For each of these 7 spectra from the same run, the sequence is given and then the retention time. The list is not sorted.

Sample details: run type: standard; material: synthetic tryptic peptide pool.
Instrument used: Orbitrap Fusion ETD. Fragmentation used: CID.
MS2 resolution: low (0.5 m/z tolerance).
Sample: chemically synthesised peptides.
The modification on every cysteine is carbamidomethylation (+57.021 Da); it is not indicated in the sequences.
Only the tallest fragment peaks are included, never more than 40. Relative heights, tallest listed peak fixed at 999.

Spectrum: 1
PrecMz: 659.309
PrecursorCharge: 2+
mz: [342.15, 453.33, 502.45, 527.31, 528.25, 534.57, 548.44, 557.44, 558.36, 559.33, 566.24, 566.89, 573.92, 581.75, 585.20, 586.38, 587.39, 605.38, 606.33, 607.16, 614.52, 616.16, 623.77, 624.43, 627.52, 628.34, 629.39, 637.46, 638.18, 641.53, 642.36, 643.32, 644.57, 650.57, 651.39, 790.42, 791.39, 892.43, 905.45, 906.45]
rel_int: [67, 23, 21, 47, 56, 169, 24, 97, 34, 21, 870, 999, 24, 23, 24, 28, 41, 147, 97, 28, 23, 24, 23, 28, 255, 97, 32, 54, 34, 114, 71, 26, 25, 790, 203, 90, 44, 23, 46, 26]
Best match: ADPEDGKPVM(ox)DK (99%)
Fragment matches: 605.38 [y5]; 790.42 [y7]; 905.45 [y8]; 566.24 [y10 2+]; 528.25 [b5]; 585.20 [b6]; 587.39 [y5-H2O]; 892.43 [b9-NH3]; 650.57 [parent-H2O 2+]; 791.39 [y7 13C]; 906.45 [y8 13C]
Elution time: 11.7 minutes

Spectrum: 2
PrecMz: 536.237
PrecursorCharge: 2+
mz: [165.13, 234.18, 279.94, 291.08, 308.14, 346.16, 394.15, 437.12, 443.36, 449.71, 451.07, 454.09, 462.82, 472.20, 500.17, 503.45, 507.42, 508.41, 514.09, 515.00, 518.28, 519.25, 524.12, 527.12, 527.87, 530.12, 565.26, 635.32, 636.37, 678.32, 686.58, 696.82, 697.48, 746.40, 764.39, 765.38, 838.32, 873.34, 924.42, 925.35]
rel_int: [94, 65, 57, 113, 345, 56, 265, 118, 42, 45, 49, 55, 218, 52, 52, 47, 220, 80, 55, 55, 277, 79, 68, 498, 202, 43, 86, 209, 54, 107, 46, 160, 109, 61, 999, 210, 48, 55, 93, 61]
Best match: FCEQICSK (99%)
Fragment matches: 234.18 [y2]; 394.15 [y3]; 507.42 [y4]; 635.32 [y5]; 764.39 [y6]; 924.42 [y7]; 462.82 [y7 2+]; 308.14 [b2]; 437.12 [b3]; 565.26 [b4]; 678.32 [b5]; 838.32 [b6]; 925.35 [b7]; 746.40 [y6-H2O]; 291.08 [b2-NH3]; 527.12 [parent-H2O 2+]; 508.41 [y4 13C]; 636.37 [y5 13C]; 765.38 [y6 13C]
Elution time: 22.4 minutes

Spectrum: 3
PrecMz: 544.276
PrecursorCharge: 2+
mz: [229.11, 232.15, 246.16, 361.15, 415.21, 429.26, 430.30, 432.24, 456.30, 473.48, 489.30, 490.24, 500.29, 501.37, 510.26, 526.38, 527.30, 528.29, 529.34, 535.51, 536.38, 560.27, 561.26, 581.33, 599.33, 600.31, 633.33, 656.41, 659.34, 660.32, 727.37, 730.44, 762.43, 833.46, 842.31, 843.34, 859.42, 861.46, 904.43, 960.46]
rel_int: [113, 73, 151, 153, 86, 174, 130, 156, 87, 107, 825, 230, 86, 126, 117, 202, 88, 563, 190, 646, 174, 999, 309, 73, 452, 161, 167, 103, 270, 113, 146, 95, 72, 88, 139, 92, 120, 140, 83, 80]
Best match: LDEAVAGAEGR (99%)
Fragment matches: 232.15 [y2]; 361.15 [y3]; 432.24 [y4]; 489.30 [y5]; 560.27 [y6]; 659.34 [y7]; 730.44 [y8]; 859.42 [y9]; 229.11 [b2]; 429.26 [b4]; 528.29 [b5]; 599.33 [b6]; 656.41 [b7]; 727.37 [b8]; 415.21 [y4-NH3]; 510.26 [b5-H2O]; 581.33 [b6-H2O]; 500.29 [a5]; 535.51 [parent-H2O 2+]; 490.24 [y5 13C]; 529.34 [b5 13C]; 561.26 [y6 13C]; 600.31 [b6 13C]; 660.32 [y7 13C]
Elution time: 21.0 minutes

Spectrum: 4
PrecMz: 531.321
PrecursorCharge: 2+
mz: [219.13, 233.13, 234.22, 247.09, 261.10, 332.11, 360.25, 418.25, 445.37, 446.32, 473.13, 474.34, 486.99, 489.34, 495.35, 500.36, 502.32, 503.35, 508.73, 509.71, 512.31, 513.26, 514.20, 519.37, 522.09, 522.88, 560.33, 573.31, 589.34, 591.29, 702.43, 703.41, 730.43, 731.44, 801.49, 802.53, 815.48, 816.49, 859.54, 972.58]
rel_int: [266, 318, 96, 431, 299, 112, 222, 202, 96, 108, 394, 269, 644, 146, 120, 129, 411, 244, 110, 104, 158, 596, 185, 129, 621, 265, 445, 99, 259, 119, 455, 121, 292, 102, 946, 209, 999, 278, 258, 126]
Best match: VFLLKEELA (99%)
Fragment matches: 332.11 [y3]; 589.34 [y5]; 702.43 [y6]; 815.48 [y7]; 247.09 [b2]; 360.25 [b3]; 730.43 [b6]; 859.54 [b7]; 972.58 [b8]; 486.99 [b8 2+]; 219.13 [a2]; 445.37 [a4]; 522.09 [parent-H2O 2+]; 703.41 [y6 13C]; 731.44 [b6 13C]; 816.49 [y7 13C]
Elution time: 44.7 minutes

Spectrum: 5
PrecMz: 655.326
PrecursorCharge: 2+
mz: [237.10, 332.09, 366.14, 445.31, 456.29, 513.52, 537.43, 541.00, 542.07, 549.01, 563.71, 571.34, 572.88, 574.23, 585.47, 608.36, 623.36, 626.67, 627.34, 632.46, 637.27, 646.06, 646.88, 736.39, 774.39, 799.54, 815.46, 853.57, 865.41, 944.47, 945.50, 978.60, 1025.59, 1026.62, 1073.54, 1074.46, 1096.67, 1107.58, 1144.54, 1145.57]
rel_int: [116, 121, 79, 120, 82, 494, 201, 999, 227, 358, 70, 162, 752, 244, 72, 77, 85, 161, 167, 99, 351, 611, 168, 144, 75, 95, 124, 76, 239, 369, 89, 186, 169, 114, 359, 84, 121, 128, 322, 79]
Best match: MAELEKLEEAF (99%)
Fragment matches: 237.10 [y2]; 366.14 [y3]; 608.36 [y5]; 736.39 [y6]; 865.41 [y7]; 978.60 [y8]; 1107.58 [y9]; 332.09 [b3]; 445.31 [b4]; 574.23 [b5]; 815.46 [b7]; 944.47 [b8]; 1073.54 [b9]; 537.43 [b9 2+]; 1144.54 [b10]; 572.88 [b10 2+]; 563.71 [b10-H2O 2+]; 646.06 [parent-H2O 2+]; 945.50 [b8 13C]; 1074.46 [b9 13C]; 1145.57 [b10 13C]
Elution time: 49.8 minutes

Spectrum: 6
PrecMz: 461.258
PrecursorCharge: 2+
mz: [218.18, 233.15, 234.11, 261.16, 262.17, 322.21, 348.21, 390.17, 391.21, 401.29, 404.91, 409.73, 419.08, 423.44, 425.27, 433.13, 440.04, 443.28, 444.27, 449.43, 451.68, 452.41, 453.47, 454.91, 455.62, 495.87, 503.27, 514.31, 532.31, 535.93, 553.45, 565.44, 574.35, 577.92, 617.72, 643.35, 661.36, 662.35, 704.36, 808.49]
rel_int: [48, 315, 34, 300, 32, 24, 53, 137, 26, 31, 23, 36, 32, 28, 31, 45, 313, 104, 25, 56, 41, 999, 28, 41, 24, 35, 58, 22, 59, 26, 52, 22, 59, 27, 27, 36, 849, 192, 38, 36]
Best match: LFSALGDAK (99%)
Fragment matches: 218.18 [y2]; 390.17 [y4]; 503.27 [y5]; 574.35 [y6]; 661.36 [y7]; 808.49 [y8]; 261.16 [b2]; 348.21 [b3]; 532.31 [b5]; 704.36 [b7]; 643.35 [y7-H2O]; 401.29 [b4-H2O]; 514.31 [b5-H2O]; 233.15 [a2]; 452.41 [parent-H2O 2+]; 662.35 [y7 13C]
Elution time: 33.9 minutes

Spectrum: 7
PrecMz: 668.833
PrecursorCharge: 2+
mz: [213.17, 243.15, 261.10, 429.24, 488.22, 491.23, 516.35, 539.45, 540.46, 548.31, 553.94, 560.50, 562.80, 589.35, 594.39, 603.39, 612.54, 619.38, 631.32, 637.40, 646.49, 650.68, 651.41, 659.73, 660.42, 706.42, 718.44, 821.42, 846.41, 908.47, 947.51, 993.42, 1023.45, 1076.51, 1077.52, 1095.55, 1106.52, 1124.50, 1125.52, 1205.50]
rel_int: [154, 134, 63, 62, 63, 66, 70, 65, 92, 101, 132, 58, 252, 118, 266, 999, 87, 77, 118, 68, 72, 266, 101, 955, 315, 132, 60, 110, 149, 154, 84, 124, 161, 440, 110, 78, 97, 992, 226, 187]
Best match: IVTDSDSKTEEL (99%)
Fragment matches: 261.10 [y2]; 491.23 [y4]; 619.38 [y5]; 706.42 [y6]; 821.42 [y7]; 908.47 [y8]; 1023.45 [y9]; 1124.50 [y10]; 562.80 [y10 2+]; 612.54 [y11 2+]; 213.17 [b2]; 429.24 [b4]; 516.35 [b5]; 631.32 [b6]; 718.44 [b7]; 846.41 [b8]; 947.51 [b9]; 1076.51 [b10]; 1205.50 [b11]; 243.15 [y2-H2O]; 1106.52 [y10-H2O]; 553.94 [y10-H2O 2+]; 488.22 [a5]; 603.39 [b11 2+ or y11-H2O 2+]; 659.73 [parent-H2O 2+]; 1077.52 [b10 13C]; 1125.52 [y10 13C]
Elution time: 26.5 minutes